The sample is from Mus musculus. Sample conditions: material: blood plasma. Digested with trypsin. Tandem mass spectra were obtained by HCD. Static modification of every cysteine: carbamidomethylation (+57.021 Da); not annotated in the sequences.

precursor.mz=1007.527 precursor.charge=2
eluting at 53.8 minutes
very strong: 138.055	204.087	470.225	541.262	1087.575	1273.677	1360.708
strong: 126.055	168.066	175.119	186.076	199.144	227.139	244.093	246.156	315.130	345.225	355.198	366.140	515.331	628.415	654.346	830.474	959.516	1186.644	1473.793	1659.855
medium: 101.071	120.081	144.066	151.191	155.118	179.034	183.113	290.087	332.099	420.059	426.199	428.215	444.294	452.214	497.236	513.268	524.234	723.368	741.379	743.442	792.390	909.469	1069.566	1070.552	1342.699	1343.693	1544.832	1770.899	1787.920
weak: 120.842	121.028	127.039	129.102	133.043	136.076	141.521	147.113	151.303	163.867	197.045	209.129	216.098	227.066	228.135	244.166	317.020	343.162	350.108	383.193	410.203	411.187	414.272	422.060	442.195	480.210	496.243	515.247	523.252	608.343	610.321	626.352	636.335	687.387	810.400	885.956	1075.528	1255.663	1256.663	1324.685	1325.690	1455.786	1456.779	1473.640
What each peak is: 175.12 y1 +R, 246.16 y2 +A, 345.23 y3 +V, 444.29 y4 +V, 515.33 y5 +A, 628.42 y6 +I, 743.44 y7 +D, 830.47 y8 +S, 959.52 y9 +E, 1087.58 y10 +Q, 1186.64 y11 +V, 1273.68 y12 +S, 1360.71 y13 +S, 1473.79 y14 +L, 1544.83 y15 +A, 1659.86 y16 +D, 1787.92 y17 +Q, 227.14 b2 +[Delta:H(2)C(2)]-TV, 355.20 b3 +Q, 470.23 b4 +D, 541.26 b5 +A, 654.35 b6 +L, 741.38 b7 +S, 1069.57 y10-H2O, 1070.55 y10-NH3, 1255.66 y12-H2O, 1342.70 y13-H2O, 1343.69 y13-NH3, 1455.79 y14-H2O, 1456.78 y14-NH3, 1770.90 y17-NH3, 885.96 y17-NH3^2, 209.13 b2-H2O, 452.21 b4-H2O, 523.25 b5-H2O, 524.23 b5-NH3, 636.34 b6-H2O, 723.37 b7-H2O, 810.40 b8-H2O, 909.47 b9-H2O, 199.14 a2, 513.27 a5, 626.35 a6, 216.10 QD-CO internal, 228.14 VQ internal, 244.09 QD internal, 315.13 QDA internal, 343.16 VQD internal, 428.22 QDAL internal, 101.07 Q immonium, 1256.66 y12-H2O 13C
Proposed peptide: [Delta:H(2)C(2)]-TVQDALSSVQESDIAVVAR (confidence 65%)
Precursor neutral mass: 2013.039 Da